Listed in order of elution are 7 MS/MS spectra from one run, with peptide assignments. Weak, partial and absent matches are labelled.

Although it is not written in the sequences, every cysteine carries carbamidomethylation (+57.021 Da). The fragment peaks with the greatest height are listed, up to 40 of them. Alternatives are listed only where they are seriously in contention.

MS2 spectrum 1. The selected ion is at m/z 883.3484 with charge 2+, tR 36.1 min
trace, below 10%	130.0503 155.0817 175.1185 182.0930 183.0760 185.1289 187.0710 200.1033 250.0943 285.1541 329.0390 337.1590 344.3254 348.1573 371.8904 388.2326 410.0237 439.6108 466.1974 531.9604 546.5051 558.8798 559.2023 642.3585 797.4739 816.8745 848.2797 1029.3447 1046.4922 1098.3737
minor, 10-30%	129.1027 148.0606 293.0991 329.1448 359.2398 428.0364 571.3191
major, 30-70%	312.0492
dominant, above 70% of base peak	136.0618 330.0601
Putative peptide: AQHECGCGESFGVQAE 90%
Molecular formula: C70H104N22O28S2
Cleavages seen: 5 of 15
Stretches of unproven order: A1-Q2, C5-E9, S10-A15
Annotation: 130.05 -> y1-H2O+, 148.06 -> y1+, 182.09 -> b2-H2O+, 183.08 -> b2-NH3+, 200.10 -> b2+, 329.14 -> y3-H2O+, 337.16 -> b3+, 466.20 -> b4+, 1029.34 -> b9+, 1098.37 -> b10-H2O+

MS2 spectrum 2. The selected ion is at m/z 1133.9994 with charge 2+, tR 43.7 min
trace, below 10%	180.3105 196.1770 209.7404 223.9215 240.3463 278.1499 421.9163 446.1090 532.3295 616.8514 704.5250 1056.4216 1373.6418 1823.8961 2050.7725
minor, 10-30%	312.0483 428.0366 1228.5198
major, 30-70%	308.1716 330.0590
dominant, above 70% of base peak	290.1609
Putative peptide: GIHPNYDEITATCSCGNVMK 60%
Annotation: 278.15 -> y2+, 290.16 -> b3-H2O+, 308.17 -> b3+, 1056.42 -> y9+, 1228.52 -> y11+

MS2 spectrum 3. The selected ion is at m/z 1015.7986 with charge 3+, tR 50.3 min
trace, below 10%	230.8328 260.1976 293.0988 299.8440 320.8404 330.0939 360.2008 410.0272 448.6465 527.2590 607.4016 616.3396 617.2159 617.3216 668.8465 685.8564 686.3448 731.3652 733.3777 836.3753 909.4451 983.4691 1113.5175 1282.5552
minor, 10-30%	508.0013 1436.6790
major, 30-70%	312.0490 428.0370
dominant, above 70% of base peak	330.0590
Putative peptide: DFHQRPQQGINDYFWMNHDGQGAGVK 60%
Annotation: 616.34 -> y7+, 731.37 -> y8+, 909.45 -> b7+, 1113.52 -> y11+, 1282.56 -> y12-NH3+, 1436.68 -> b12+

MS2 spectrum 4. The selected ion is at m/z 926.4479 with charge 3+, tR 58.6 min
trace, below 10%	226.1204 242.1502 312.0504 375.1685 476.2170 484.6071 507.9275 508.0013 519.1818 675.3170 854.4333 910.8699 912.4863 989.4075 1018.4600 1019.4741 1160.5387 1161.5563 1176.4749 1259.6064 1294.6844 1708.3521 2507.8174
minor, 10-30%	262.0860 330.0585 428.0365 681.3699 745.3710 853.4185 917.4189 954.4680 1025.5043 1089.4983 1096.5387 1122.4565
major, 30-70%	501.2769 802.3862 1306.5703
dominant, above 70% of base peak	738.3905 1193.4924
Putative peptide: DDIMVKKNDCSVLYGFGPLFSTDR 60%
Annotation: 738.39 -> y6+, 917.42 -> y16++, 1096.54 -> y10+, 1259.61 -> y11+, 1306.57 -> b11+

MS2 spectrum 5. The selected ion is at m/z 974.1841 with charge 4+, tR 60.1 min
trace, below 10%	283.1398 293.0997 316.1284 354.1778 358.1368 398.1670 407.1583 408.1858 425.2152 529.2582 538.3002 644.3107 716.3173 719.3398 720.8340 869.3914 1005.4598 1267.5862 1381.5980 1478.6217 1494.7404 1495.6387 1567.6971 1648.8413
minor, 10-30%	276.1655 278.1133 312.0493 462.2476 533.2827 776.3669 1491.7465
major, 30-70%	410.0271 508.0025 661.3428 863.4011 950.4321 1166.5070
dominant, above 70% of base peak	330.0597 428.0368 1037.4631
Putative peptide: GETQINDMLTGYGQWEYNVQANNTESSSDQAWTR 90%
Molecular formula: C164H241N47O62S
Cleavages seen: 12 of 33
Stretches of unproven order: G1-I5, N6-A21, N23-T24, T33-R34
Annotation: 276.17 -> y2+, 278.11 -> internal-YN, 316.13 -> internal-WE, 398.17 -> b4-H2O+, 407.16 -> internal-EYN, 462.25 -> y3+, 529.26 -> b5+, 533.28 -> y4+, 644.31 -> y5-NH3+, 661.34 -> y5+, 776.37 -> y6+, 863.40 -> y7+, 950.43 -> y8+, 1037.46 -> y9+, 1166.51 -> y10+, 1381.60 -> y12+, 1478.62 -> y13-NH3+, 1495.64 -> y13+

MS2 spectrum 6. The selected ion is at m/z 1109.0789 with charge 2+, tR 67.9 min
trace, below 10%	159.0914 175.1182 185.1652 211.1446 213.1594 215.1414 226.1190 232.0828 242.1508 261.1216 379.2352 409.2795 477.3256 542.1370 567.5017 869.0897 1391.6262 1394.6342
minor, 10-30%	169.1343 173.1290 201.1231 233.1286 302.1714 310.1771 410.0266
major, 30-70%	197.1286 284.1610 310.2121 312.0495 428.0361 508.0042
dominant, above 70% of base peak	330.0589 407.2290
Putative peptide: SITLPVLVMQGDDDQVVPYK 90%
Molecular formula: C99H161N23O32S
Cleavages seen: 5 of 19
Stretches of unproven order: S1-I2, L4-V8, M9-V17, Y19-K20
Annotation: 173.13 -> a2+, 201.12 -> b2+, 284.16 -> b3-H2O+, 302.17 -> b3+, 310.18 -> y2+, 310.21 -> internal-LPV, 407.23 -> y3+, 409.28 -> internal-PVLV, 1394.63 -> y12+

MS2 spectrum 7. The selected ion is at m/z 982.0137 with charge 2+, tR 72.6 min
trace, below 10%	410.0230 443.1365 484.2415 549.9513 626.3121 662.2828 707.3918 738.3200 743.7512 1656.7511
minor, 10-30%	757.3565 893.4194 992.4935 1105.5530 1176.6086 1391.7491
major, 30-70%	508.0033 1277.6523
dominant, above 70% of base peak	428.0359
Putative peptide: TAIESALTALESSLKGEDK 60%
Annotation: 484.24 -> b5-H2O+, 992.49 -> y9+, 1105.55 -> y10+, 1176.61 -> y11+, 1277.65 -> y12+

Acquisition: Phosphopeptide enrichment by HAMMOC; proteomics LC-MS/MS processed with MaxQuant. Digest: trypsin.